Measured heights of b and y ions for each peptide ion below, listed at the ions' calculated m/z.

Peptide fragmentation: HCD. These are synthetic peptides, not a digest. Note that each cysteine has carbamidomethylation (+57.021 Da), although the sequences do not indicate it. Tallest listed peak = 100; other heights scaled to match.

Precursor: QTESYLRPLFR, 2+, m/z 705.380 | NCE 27
175.119 / 71 y1
526.306 / 100 y8^2
532.324 / 66 y4
590.827 / 6 y9^2
641.351 / 19 y10^2
878.437 / 34 b7
1235.642 / 46 b10

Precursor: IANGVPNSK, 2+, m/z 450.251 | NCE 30
147.113 / 3 y1
185.128 / 25 b2
223.124 / 1 y4^2
234.145 / 4 y2
299.171 / 1 b3
348.188 / 1 y3
356.193 / 2 b4
445.241 / 100 y4
544.309 / 4 y5
601.330 / 16 y6
715.373 / 39 y7
786.410 / 30 y8

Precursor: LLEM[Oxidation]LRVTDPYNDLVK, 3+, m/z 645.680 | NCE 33
147.113 / 45 y1
227.175 / 48 b2
246.181 / 27 y2
356.218 / 5 b3
359.265 / 16 y3
386.723 / 3 b6^2
424.729 / 24 y7^2
436.257 / 2 b7^2
474.292 / 6 y4
503.253 / 8 b4
544.294 / 4 b9^2
588.335 / 14 y5
660.351 / 9 y11^2
674.352 / 2 b11^2
716.893 / 12 y12^2
751.398 / 12 y6
772.439 / 5 b6
788.887 / 2 b13^2
790.411 / 25 y13^2
845.429 / 5 b14^2
848.451 / 86 y7
854.932 / 100 y14^2
911.474 / 45 y15^2
1064.526 / 6 y9
1087.582 / 12 b9
1163.594 / 3 y10

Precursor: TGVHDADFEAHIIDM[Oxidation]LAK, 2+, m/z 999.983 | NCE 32
147.113 / 32 y1
218.150 / 37 y2
331.234 / 35 y3
395.204 / 100 b4
478.269 / 55 y4
510.231 / 61 b5
581.268 / 61 b6
590.755 / 33 b11^2
647.297 / 37 b12^2
696.295 / 72 b7
706.380 / 33 y6
761.352 / 77 b14^2
802.885 / 72 y14^2
834.870 / 53 b15^2
871.414 / 53 y15^2
956.523 / 44 y8
1043.443 / 51 b10
1180.502 / 32 b11
1303.672 / 47 y11

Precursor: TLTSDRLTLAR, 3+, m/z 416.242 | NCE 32
175.119 / 22 y1
215.139 / 15 b2
246.156 / 2 y2
359.240 / 3 y3
365.240 / 14 y6^2
422.754 / 3 y7^2
460.288 / 5 y4
466.270 / 13 y8^2
501.285 / 11 b9^2
516.793 / 100 y9^2
573.336 / 9 y10^2
674.347 / 2 b6
787.431 / 4 b7
1001.563 / 1 b9

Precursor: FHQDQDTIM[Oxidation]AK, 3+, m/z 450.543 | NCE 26
147.113 / 9 y1
183.096 / 1 y3^2
218.150 / 19 y2
239.638 / 5 y4^2
264.614 / 18 b4^2
285.135 / 61 b2
290.162 / 11 y5^2
328.643 / 16 b5^2
347.676 / 1 y6^2
365.185 / 93 y3
386.156 / 14 b6^2
411.705 / 1 y7^2
413.193 / 24 b3
436.680 / 13 b7^2
478.269 / 100 y4
528.220 / 50 b4
566.740 / 1 b9^2
579.317 / 82 y5
601.777 / 1 y10^2
656.279 / 19 b5
694.344 / 56 y6
771.306 / 21 b6
822.403 / 1 y7
872.353 / 5 b7